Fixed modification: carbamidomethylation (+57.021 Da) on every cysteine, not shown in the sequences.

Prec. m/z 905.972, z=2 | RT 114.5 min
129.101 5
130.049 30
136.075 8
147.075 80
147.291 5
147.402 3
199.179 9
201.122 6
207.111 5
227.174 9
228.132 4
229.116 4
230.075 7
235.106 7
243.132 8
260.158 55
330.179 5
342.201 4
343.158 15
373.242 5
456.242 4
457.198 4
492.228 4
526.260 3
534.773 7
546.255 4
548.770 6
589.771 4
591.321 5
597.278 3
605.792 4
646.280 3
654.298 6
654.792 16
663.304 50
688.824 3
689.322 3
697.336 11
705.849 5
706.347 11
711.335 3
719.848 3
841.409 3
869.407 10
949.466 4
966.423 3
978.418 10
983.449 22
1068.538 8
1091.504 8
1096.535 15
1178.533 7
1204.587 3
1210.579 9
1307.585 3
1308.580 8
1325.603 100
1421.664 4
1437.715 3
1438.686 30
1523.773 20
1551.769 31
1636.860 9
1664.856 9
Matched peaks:
147.08 y1
260.16 y2
373.24 y3
235.11 b2
591.32 b5
706.35 b6
869.41 b7
983.45 b8
492.23 b8++
1096.54 b9
548.77 b9++
1210.58 b10
605.79 b10++
1325.60 b11
663.30 b11++
1438.69 b12
719.85 b12++
1551.77 b13
1664.86 b14
130.05 y1-NH3
243.13 y2-NH3
330.18 b3-H2O
689.32 b6-NH3
966.42 b8-NH3
597.28 b10-NH3++
1307.59 b11-H2O
1308.58 b11-NH3
654.30 b11-H2O++
654.79 b11-NH3++
1421.66 b12-NH3
711.34 b12-NH3++
207.11 a2
841.41 a7
1068.54 a9
1523.77 a13
1636.86 a14
199.18 IL-CO internal
201.12 SI internal
227.17 IL internal
228.13 NL internal
229.12 DI internal
230.08 ND internal
342.20 DIL internal
343.16 LND internal
456.24 LNDI internal
457.20 NLND internal
136.08 Imm-Y
Best match: FSISRDYNLNDILLQ (0.99)
Chemical formula: C81H127N21O26; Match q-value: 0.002; Neutral mass: 1809.929 Da; Residues the ladder does not order: F1-S2, I3-R5

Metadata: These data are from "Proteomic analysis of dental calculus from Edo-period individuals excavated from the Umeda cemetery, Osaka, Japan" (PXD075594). Palaeoproteomic analysis of dental calculus from premodern commoners buried in an urban cemetery, used to identify dietary proteins and assess the accessibility of food items. Calculus from each individual was extracted separately, and EDTA and pellet fractions were analysed by LC-MS/MS alongside bone collagen stable isotope analysis. Experimental condition: organism: Homo sapiens; material: dental calculus (archaeological). The digesting enzyme was trypsin. The mass spectrometer used was Q Exactive Plus, with HCD as the fragmentation method.